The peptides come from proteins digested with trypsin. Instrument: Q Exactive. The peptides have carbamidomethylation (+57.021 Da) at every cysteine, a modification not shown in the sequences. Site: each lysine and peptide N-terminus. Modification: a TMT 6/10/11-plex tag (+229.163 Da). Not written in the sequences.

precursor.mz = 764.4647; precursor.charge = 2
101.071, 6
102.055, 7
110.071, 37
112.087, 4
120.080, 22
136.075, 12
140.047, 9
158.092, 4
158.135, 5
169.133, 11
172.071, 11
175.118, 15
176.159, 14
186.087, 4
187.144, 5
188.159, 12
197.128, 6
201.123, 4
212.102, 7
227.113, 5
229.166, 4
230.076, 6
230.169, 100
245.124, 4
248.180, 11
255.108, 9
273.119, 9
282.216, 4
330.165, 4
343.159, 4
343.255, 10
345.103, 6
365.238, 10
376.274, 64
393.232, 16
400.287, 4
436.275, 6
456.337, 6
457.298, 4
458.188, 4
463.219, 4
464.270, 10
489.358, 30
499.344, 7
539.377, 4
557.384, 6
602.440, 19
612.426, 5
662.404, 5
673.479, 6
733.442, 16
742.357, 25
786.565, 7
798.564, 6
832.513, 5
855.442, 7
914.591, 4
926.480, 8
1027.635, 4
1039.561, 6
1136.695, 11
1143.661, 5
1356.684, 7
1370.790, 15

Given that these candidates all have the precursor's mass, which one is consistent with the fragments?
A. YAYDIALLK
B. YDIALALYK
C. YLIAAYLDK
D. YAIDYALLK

It is A, YAYDIALLK. In terms of matched b and y ions, the counts are 11 for A, 2 for B, 2 for C and 9 for D.

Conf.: high, 99%
Fragment ions:
| m/z | ion |
|---|---|
| 136.075 | imm(Y) |
| 230.169 | intact tag |
| 365.238 | a1 |
| 376.274 | y1 |
| 393.232 | b1 |
| 436.275 | a2 |
| 463.219 | int AYDI |
| 464.270 | b2 |
| 489.358 | y2 |
| 602.440 | y3 |
| 673.479 | y4 |
| 742.357 | b4 |
| 786.565 | y5 |
| 855.442 | b5 |
| 926.480 | b6 |
| 1039.561 | b7 |